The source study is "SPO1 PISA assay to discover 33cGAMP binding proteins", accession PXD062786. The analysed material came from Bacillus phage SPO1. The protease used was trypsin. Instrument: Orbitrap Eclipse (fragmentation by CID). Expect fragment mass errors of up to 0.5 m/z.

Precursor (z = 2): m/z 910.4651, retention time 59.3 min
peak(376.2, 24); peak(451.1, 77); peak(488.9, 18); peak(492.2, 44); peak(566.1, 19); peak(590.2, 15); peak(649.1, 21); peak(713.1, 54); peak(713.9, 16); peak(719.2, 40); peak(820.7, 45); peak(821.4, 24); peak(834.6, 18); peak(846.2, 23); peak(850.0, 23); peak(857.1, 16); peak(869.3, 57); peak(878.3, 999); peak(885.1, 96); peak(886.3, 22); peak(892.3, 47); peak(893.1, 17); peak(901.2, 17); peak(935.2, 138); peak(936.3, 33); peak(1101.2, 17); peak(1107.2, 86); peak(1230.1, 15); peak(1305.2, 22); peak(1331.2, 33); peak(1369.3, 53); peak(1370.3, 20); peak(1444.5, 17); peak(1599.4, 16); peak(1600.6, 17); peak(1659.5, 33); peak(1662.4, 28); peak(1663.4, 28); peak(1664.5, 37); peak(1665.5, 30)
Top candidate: (tmtpro)-ALTETDGDM(ox)DK(tmtpro) (prob. 0.99)
Modified residues: a TMTpro tag on the N-terminus, oxidation on M9 and a TMTpro tag on K11; Elemental formula: C63[13C]14H128N14[15N]4O29S; Mass error: -0.5 ppm; Share of listed intensity explained: 30%; Backbone bonds with an ion: 8 of 10; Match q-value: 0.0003; Measured neutral mass: 1818.916 Da
Annotation: {"376.2": "b1", "451.1": "y1", "566.1": "y2", "590.2": "b3", "713.1": "y3", "719.2": "b4", "885.1": "y5", "886.3": "y5 isotope", "935.2": "b6", "936.3": "b6 isotope", "1107.2": "b8", "1331.2": "y9", "1369.3": "b10", "1370.3": "b10 isotope"}